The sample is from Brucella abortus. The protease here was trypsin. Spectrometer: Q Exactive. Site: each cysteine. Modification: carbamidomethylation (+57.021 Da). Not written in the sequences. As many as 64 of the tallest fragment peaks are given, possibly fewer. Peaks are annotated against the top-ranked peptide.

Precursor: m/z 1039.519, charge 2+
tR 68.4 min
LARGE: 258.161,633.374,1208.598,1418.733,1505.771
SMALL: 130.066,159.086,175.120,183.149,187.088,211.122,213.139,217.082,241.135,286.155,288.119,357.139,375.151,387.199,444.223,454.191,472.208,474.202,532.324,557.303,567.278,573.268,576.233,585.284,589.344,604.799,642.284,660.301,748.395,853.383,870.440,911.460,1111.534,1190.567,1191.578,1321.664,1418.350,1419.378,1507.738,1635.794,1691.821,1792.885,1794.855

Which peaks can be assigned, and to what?
y1 (175.120), y4 (532.324), y5 (633.374), y6 (748.395), y7 (911.460), y9 (1111.534), y10 (1208.598), y10^2+ (604.799), y11 (1321.664), y12 (1418.733), y13 (1505.771), y15 (1691.821), y16 (1792.885), b2 (286.155), b3 (387.199), b4 (444.223), b5 (573.268), b6 (660.301), b8 (870.440), y10-H2O (1190.567), y10-NH3 (1191.578), b6-H2O (642.284), a2 (258.161), internal ES (217.082), internal TGE (288.119), internal TGES (375.151), internal PAEYD (576.233)

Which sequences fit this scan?
  WVTGESPIPAEYDTPLFR (99%)

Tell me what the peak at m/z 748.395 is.
The peak at m/z 748.395 comes from y6, that is, the last 6 residues (DTPLFR), charge 1+.

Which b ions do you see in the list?
b2, b3, b4, b5, b6 and b8.